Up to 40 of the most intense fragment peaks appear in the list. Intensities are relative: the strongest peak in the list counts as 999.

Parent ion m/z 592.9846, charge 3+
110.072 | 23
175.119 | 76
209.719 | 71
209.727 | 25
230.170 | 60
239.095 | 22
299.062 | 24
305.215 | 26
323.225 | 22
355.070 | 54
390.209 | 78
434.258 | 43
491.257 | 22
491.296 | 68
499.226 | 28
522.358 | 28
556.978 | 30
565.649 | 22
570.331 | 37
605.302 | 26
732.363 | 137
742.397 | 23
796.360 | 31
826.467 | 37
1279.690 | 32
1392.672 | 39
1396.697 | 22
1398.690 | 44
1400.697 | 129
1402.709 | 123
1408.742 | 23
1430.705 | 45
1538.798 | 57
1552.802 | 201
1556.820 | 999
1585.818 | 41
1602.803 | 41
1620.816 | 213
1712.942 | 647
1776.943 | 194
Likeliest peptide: [TMTpro]-EK[TMTpro]DTGM[Oxidation]TGSAR
Match probability: 90%
Other contenders: none
Modified residues: a TMTpro tag on the N-terminus, a TMTpro tag on K2 and oxidation on M6 | Molecular formula: C60[13C]14H127N17[15N]4O26S | Theoretical neutral mass: 1775.9333 Da | Bonds covered: 6 of 10 | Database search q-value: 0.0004 | Protein's organism: Python bivittatus | Precursor neutral mass: 1775.932 Da
Peak identities:
y1+: 175.119
cleaved tag: 305.215
y4+: 390.209
b1+: 434.258
y5+: 491.257
b3++: 491.296
b5++: 570.331
y8-CH4SO+: 732.363
y8+: 796.360
y10-CH4SO+: 1279.690
precursor+: 1776.943

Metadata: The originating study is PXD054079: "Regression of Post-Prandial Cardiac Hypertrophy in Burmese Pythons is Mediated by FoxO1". The sample was sourced from Python bivittatus. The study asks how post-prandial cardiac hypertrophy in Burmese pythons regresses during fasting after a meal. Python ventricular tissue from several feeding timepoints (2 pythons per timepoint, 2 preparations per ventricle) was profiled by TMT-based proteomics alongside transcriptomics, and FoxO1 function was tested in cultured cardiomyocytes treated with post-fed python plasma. Digestion protease: trypsin. The peptides were measured on Q Exactive HF-X. Fragments with a clear isotope pattern were recalculated as singly charged ions.